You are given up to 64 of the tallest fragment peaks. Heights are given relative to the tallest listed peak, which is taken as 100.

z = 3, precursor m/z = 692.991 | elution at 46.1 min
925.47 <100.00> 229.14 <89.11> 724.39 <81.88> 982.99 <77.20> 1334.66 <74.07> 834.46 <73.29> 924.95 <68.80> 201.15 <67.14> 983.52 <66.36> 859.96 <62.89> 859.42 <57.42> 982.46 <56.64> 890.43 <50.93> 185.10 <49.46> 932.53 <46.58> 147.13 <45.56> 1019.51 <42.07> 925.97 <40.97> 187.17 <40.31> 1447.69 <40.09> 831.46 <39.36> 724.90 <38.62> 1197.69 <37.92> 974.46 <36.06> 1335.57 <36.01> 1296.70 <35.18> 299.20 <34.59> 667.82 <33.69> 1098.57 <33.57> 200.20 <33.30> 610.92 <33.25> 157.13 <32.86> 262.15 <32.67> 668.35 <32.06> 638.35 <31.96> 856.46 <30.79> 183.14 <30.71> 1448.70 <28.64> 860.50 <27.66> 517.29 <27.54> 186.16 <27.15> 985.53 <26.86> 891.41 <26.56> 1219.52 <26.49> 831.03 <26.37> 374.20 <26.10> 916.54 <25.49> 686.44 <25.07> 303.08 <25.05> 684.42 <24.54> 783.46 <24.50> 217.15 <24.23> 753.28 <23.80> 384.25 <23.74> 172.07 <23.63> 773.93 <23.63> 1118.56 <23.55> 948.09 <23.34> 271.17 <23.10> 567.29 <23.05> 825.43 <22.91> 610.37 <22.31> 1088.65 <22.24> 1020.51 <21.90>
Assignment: IDMGNVIDTVEHDVNYDK
ID confidence: 99%
Not ruled out: n/a
PTMs: none
Cleavages seen: 15 of 17
Taxon: Nitrosopumilus maritimus
Neutral mass: 2075.951 Da
Ions assigned:
- 147.13: y1
- 262.15: y2
- 638.35: y5
- 753.28: y6
- 890.43: y7
- 1019.51: y8
- 1118.56: y9
- 1219.52: y10
- 610.37: y10^2
- 1334.66: y11
- 667.82: y11^2
- 1447.69: y12
- 724.39: y12^2
- 773.93: y13^2
- 831.03: y14^2
- 859.42: y15^2
- 924.95: y16^2
- 982.46: y17^2
- 229.14: b2
- 201.15: a2
- 891.41: y7 iso1
- 1020.51: y8 iso1
- 1335.57: y11 iso1
- 1448.70: y12 iso1

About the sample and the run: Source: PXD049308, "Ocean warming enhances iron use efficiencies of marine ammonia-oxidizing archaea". The sample was obtained from Nitrosopumilus maritimus SCM1. Recorded for this sample: strain: SCM1; material: whole cells; medium: trace metal clean medium with 1 mM ammonia. The enzyme used for digestion was trypsin. Which instrument? Orbitrap Fusion. Fragments were measured at unit resolution, so match them within 0.5 m/z.